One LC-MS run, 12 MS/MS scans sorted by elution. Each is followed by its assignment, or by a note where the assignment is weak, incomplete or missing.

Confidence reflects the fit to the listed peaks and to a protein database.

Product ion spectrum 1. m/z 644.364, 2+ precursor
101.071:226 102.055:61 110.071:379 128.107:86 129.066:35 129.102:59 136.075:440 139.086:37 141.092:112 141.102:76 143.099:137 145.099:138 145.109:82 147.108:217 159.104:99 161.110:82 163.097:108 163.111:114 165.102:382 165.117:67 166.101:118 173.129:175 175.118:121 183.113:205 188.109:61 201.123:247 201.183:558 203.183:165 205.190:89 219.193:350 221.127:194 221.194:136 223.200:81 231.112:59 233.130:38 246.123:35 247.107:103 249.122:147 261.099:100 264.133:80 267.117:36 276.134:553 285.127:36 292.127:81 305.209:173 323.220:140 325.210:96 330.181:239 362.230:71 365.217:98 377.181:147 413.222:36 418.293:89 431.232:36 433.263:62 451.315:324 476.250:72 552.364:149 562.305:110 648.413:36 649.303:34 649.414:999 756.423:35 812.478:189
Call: VTFQYPTK(itraq8)
Probability correct: 0.99
Chemical formula: C54[13C]7H94N13[15N]O16
Peak labels:
immonium Q	101.071
immonium Y	136.075
a2	173.129
b2-H2O	183.113
b2	201.123
tag ion	305.209
b3-H2O	330.181
internal TFQ	377.181
y1	451.315
b4	476.250
y2	552.364
y3	649.414
y4	812.478

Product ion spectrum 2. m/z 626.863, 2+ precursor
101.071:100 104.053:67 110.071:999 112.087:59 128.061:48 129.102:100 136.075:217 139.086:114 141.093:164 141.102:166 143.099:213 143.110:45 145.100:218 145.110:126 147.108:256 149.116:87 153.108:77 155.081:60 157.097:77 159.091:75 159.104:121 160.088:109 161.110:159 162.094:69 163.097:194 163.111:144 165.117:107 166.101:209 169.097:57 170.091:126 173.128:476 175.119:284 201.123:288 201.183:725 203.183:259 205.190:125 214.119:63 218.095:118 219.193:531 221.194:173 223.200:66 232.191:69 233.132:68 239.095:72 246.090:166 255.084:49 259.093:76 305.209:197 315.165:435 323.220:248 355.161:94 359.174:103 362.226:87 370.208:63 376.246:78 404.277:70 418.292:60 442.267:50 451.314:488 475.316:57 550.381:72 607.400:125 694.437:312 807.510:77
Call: TVNMLSGVK(itraq8)
Probability correct: 0.99
Chemical formula: C47[13C]7H97N14[15N]O16S
Peak labels:
immonium M	104.053
a2	173.128
b2	201.123
tag ion	305.209
b3	315.165
internal NML	359.174
y1	451.314
y2	550.381
y3	607.400
y4	694.437
y5	807.510

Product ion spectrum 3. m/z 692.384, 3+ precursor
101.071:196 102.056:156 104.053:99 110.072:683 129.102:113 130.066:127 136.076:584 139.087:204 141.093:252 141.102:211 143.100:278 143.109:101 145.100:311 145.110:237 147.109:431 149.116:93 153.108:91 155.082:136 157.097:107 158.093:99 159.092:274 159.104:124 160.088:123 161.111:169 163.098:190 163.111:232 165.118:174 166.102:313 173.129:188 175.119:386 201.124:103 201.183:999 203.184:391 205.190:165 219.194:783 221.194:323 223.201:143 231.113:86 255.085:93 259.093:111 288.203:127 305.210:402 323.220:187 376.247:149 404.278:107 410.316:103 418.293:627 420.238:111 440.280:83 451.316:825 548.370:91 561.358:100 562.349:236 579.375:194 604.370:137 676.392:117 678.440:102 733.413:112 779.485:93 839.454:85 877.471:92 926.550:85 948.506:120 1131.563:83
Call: (itraq8)-IWESGAGGSFTVQK(itraq8)
Probability correct: 0.99
Chemical formula: C80[13C]14H147N23[15N]2O27
Peak labels:
immonium Q	101.071
immonium E	102.056
immonium W	159.092
tag ion	305.210
b1	418.293
y1	451.316
y2-H2O	561.358
y2-NH3	562.349
y2	579.375
b2	604.370
y3	678.440
b3	733.413
y4	779.485
b5	877.471
y5	926.550
b6	948.506
b9-H2O	1131.563

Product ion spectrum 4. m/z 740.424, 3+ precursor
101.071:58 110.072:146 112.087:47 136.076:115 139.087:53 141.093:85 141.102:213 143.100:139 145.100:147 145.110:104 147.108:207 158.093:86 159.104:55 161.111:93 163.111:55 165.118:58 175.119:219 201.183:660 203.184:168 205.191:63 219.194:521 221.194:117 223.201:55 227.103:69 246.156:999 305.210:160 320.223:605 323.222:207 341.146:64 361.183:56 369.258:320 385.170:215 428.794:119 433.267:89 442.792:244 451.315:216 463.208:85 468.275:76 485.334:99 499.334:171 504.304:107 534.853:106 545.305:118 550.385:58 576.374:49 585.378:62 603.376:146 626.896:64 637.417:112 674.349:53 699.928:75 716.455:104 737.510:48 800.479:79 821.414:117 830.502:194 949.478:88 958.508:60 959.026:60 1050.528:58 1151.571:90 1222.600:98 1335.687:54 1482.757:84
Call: (itraq8)-QAVINPENTFYSVK(itraq8) at M+1
Probability correct: 0.85
Other candidates: (itraq8)-QAVINPEN(deam)TFYSVK(itraq8) (prob. 0.05)
The 1 Da shift has two readings: isotope or deamidation.
Chemical formula: C87[13C]14H160N24[15N]2O29
Peak labels (top candidate):
immonium Q	101.071
immonium Y	136.076
tag ion	305.210
b1	433.267
y1	451.315
b2	504.304
y2	550.385
b3	603.376
y3	637.417
b4	716.455
y4	800.479
b5	830.502

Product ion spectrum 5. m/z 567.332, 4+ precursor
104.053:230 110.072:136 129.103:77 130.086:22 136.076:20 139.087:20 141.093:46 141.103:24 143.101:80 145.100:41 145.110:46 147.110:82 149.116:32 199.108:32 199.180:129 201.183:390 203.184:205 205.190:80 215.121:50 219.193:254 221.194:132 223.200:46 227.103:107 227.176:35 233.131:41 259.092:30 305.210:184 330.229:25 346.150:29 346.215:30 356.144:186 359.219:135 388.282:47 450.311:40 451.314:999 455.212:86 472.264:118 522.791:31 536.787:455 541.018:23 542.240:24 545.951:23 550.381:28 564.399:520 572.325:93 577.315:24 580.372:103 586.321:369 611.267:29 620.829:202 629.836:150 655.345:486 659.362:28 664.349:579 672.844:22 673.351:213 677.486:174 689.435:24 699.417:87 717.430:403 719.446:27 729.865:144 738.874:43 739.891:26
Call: K(itraq8)FHPEEVSSMILLK(itraq8)
Probability correct: 0.70
Other candidates: (itraq8)-KFHPEEVSSMILLK(itraq8) (prob. 0.30)
Too few site-determining ions to place the modification firmly.
Peak labels (top candidate):
immonium M	104.053
immonium H	110.072
internal PE-CO	199.108
internal IL-CO	199.180
internal PE	227.103
internal IL	227.176
internal EE	259.092
tag ion	305.210
internal PEE	356.144
b3++	359.219
y1	451.314
internal PEEV	455.212
b5++	472.264
b6++	536.787
internal PEEVS	542.240
y2	564.399
b7-H2O++	577.315
b2	580.372
b7++	586.321
b8-H2O++	620.829
b8++	629.836
b9-H2O++	664.349
b9++	673.351
y3	677.486
a3	689.435
b3-H2O	699.417
b3	717.430
b10-H2O++	729.865
b10++	738.874

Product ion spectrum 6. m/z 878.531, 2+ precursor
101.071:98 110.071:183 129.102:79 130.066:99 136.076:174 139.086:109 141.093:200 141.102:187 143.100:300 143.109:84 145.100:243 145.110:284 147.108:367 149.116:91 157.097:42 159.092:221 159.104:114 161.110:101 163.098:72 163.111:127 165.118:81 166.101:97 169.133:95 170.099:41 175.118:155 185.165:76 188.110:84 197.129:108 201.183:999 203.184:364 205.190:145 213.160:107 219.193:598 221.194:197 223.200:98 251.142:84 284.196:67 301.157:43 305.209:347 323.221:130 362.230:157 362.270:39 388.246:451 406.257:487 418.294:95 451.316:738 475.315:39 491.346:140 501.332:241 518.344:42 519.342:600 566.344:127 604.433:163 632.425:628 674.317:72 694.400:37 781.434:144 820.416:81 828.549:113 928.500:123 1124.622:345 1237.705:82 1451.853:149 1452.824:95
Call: (itraq8)-TILPVFSQDK(itraq8)
Probability correct: 0.90
Chemical formula: C67[13C]14H134N18[15N]2O22
Peak labels:
immonium Q	101.071
tag ion	305.209
b1	406.257
y1	451.316
a2	491.346
b2-H2O	501.332
b2	519.342
y2	566.344
a3	604.433
b3	632.425
y3	694.400
y4	781.434
b5	828.549
y5	928.500
y7	1124.622
y8	1237.705

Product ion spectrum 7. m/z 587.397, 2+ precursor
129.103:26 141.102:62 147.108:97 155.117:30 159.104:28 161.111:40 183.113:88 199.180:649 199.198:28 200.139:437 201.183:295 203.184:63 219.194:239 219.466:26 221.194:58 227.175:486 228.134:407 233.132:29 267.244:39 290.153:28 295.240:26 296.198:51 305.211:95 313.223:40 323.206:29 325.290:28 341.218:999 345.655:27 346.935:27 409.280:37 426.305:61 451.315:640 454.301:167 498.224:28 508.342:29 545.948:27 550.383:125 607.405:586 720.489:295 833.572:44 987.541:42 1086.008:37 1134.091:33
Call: LINLLGVK(itraq8)
Probability correct: 0.99
Chemical formula: C48[13C]7H100N13[15N]O13
Peak labels:
a2	199.180
internal IN-CO	200.139
b2	227.175
internal IN	228.134
tag ion	305.211
a3	313.223
b3-H2O	323.206
b3	341.218
a4	426.305
y1	451.315
b4	454.301
y2	550.383
y3	607.405
y4	720.489
y5	833.572

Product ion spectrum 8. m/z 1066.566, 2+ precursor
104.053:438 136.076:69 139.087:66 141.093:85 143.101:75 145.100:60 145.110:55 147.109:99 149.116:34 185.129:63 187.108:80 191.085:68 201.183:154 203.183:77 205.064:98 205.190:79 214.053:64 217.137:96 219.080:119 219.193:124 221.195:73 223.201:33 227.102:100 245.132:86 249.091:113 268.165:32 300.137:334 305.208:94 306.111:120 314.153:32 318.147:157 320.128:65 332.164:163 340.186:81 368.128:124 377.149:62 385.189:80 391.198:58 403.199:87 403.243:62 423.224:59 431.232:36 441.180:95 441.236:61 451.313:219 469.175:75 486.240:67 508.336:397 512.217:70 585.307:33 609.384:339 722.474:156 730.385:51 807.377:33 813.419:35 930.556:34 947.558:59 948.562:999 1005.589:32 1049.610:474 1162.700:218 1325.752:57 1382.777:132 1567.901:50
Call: VSMLATM(ox)GYITPEITGK(itraq8)
Probability correct: 0.80
Other candidates: VSMLATM(ox)GYITPELTGK(itraq8) (prob. 0.20)
I/L variants: identical fragment masses.
Peak labels (top candidate):
immonium M	104.053
immonium Y	136.076
internal LA	185.129
b2	187.108
internal SM-CO	191.085
internal M(ox)G	205.064
internal ML-CO	217.137
internal SM	219.080
internal PE	227.102
internal ML	245.132
internal TM(ox)	249.091
b3-H2O	300.137
internal TM(ox)G	306.111
internal SML-H2O	314.153
b3	318.147
internal ATM(ox)	320.128
internal SML	332.164
internal PEI	340.186
internal M(ox)GY	368.128
internal ATM(ox)G	377.149
internal SMLA	403.199
b4	431.232
internal ITPE	441.236
y1	451.313
internal TM(ox)GY	469.175
y2	508.336
b6-H2O	585.307
y3	609.384
y4	722.474
b8	807.377
y6-H2O	930.556
y6	948.562
y7	1049.610
y8	1162.700
y9	1325.752
y10	1382.777

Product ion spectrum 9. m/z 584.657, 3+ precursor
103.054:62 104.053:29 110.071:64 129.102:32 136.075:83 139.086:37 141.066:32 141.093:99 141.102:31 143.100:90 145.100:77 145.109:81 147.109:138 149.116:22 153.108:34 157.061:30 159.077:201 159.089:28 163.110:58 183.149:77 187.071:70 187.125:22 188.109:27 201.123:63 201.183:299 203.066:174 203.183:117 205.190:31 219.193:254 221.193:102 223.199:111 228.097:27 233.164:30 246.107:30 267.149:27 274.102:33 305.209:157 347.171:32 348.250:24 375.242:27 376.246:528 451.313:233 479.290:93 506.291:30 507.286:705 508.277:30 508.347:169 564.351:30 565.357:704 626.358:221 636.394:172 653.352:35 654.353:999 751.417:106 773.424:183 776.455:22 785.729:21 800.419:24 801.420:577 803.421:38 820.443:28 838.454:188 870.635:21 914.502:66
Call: (itraq8)-AMFFISN(deam)AGGK(itraq8)
Probability correct: 0.90
Chemical formula: C66[13C]14H126N18[15N]2O21S
Peak labels:
immonium M	104.053
internal N(deam)A-CO	159.077
internal N(deam)A	187.071
internal IS	201.123
internal SN(deam)	203.066
internal SN(deam)A	274.102
tag ion	305.209
a1	348.250
b1	376.246
y1	451.313
a2	479.290
b2	507.286
y3	565.357
a3	626.358
y4	636.394
b3	654.353
y5	751.417
a4	773.424
b4	801.420
y6-H2O	820.443
y6	838.454
b5	914.502

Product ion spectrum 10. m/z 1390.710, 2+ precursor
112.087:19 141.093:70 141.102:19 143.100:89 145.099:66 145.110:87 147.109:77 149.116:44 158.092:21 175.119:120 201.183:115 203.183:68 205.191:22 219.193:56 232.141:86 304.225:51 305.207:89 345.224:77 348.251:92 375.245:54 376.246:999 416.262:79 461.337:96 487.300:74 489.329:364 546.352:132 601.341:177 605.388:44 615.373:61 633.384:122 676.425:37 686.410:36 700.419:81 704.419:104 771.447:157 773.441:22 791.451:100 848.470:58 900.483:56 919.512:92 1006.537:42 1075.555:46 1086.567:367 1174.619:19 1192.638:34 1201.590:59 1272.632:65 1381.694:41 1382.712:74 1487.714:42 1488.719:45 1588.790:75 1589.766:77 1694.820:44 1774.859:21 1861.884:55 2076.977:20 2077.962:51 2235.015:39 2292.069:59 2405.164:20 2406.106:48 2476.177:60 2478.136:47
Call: (itraq8)-AIGSASGANGVTSQADWEAVNAALGR at M+3
Probability correct: 0.85
Other candidates: (itraq8)-AIGSASGAN(deam)GVTSQADWEAVNAALGR at M+2 (prob. 0.10)
The 1 Da shift has two readings: isotope or deamidation.
Chemical formula: C110[13C]7H189N36[15N]O41
Peak labels (top candidate):
immonium R-NH3	112.087
y1-NH3	158.092
y1	175.119
y2	232.141
y3	345.224
a1	348.251
b1	376.246
y4	416.262
a2	461.337
y5	487.300
b2	489.329
b3	546.352
y6	601.341
a4	605.388
b4-H2O	615.373
b4	633.384
a5	676.425
b5-H2O	686.410
y7	700.419
b5	704.419
y8	771.447
b6-H2O	773.441
b6	791.451
b7	848.470
y9	900.483
b8	919.512
y10	1086.567
y11	1201.590
y12	1272.632
y14	1487.714
y14 13C	1488.719
y15	1588.790

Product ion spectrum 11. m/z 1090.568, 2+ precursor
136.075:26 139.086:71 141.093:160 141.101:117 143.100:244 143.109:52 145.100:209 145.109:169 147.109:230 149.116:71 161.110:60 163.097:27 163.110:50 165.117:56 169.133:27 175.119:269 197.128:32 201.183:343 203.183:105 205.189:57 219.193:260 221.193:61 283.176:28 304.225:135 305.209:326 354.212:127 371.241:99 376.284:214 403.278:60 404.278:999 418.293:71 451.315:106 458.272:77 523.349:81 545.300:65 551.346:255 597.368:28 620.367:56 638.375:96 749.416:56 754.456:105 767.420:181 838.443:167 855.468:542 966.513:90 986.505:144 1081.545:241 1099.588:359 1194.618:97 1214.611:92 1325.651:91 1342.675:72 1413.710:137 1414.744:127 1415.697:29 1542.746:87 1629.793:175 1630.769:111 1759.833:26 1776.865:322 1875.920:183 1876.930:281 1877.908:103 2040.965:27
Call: (itraq8)-IFAEAQDLMPGGVSSPVR at M+2
Probability correct: 0.90
Chemical formula: C89[13C]7H156N25[15N]O29S
Peak labels:
y1	175.119
tag ion	305.209
y3-NH3	354.212
y3	371.241
b1	418.293
y4	458.272
y5	545.300
y9-NH3	838.443
y9	855.468
y10	986.505
y11	1099.588
y12	1214.611
y13-NH3	1325.651
y13	1342.675
y14	1413.710
y15	1542.746

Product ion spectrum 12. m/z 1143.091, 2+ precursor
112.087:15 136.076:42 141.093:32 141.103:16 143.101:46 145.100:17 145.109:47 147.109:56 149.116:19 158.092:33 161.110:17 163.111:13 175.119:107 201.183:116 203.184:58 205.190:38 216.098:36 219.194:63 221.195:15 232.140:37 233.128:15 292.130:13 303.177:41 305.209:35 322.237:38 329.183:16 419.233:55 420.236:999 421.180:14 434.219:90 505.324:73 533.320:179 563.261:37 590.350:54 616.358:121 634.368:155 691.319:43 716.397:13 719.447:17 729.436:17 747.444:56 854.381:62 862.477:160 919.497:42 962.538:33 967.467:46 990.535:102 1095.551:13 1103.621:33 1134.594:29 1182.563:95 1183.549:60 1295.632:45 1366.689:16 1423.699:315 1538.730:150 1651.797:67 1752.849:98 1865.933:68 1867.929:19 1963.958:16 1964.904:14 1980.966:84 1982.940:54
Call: (itraq8)-DITIN(deam)GAISQLYQEMAGR
Probability correct: 0.99
Chemical formula: C91[13C]7H161N26[15N]O33S
Peak labels:
immonium R-NH3	112.087
immonium Y	136.076
y1-NH3	158.092
y1	175.119
internal SQ	216.098
y2	232.140
internal YQ	292.130
y3	303.177
internal ISQ	329.183
b1	420.236
y4	434.219
a2	505.324
b2	533.320
y5	563.261
b3-H2O	616.358
b3	634.368
y6	691.319
b4-H2O	729.436
b4	747.444
y7	854.381
b5	862.477
b6	919.497
a7	962.538
y8	967.467
b7	990.535
b8	1103.621
p-NH3++	1134.594
y10	1182.563
y11	1295.632
y12	1366.689
y13	1423.699
y14	1538.730
y15	1651.797
y16	1752.849
y17	1865.933

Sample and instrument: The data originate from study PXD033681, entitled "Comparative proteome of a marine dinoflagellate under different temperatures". Organism of origin: Prorocentrum donghaiense. The study asks how temperature changes the proteome of the marine dinoflagellate Prorocentrum donghaiense. Cultures were acclimated semi-continuously at 19, 22, 25 and 28 °C, and two biological replicates per temperature were combined in one iTRAQ 8-plex set that was fractionated before LC-MS/MS. Trizol protein extraction, reduction/alkylation, trypsin digestion, C18 desalting, iTRAQ 8-plex labelling, high-pH reversed-phase fractionation, nano-LC-MS/MS on a Q Exactive. Protein cleavage by trypsin. The mass spectrometer used was Q Exactive, with HCD as the fragmentation method.